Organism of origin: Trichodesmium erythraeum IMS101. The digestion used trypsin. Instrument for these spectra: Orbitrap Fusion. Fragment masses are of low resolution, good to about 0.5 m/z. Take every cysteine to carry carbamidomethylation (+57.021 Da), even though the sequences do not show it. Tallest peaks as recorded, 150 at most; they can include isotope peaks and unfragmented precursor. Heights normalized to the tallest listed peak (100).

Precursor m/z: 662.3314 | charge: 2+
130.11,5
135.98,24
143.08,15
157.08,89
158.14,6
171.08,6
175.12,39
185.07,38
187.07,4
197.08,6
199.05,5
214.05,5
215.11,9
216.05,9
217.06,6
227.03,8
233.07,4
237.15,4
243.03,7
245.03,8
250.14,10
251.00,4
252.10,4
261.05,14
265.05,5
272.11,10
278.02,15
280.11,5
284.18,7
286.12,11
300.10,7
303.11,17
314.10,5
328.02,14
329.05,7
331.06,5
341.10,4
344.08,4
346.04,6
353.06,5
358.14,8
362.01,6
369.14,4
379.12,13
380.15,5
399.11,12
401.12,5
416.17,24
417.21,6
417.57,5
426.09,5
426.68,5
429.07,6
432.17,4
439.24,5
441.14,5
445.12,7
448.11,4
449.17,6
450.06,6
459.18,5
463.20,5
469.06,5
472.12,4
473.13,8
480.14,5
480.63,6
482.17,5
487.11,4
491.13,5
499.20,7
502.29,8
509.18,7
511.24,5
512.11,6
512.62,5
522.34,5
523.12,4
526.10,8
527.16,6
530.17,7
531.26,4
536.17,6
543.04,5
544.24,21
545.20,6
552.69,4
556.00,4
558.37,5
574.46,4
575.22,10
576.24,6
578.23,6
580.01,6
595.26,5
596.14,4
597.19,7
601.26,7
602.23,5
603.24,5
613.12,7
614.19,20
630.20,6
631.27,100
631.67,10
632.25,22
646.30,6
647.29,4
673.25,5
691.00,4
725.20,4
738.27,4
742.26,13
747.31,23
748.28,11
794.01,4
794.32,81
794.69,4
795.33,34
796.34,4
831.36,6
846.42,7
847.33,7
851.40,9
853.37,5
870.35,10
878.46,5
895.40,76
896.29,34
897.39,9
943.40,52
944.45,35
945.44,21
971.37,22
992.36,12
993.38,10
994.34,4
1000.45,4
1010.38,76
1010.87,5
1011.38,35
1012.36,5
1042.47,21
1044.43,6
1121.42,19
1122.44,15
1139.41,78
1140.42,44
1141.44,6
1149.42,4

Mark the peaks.
631.27  y_5
157.08  a_2
794.32  y_6
1139.41  y_9
1010.38  y_8
895.40  y_7
1140.42  y_9 isotope
175.12  y_1
185.07  b_2
896.29  y_7 isotope
416.17  y_3
135.98  Y immonium
544.24  y_4
1121.42  y_9-H2O
303.11  y_2
399.11  y_3-NH3
992.36  y_8-H2O
286.12  a_3
530.17  b_5
417.21  y_3 isotope
429.07  b_4
545.20  y_4 isotope
401.12  a_4
314.10  b_3
1149.42  b_10

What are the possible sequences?
ALEDTYSQLQR, almost certain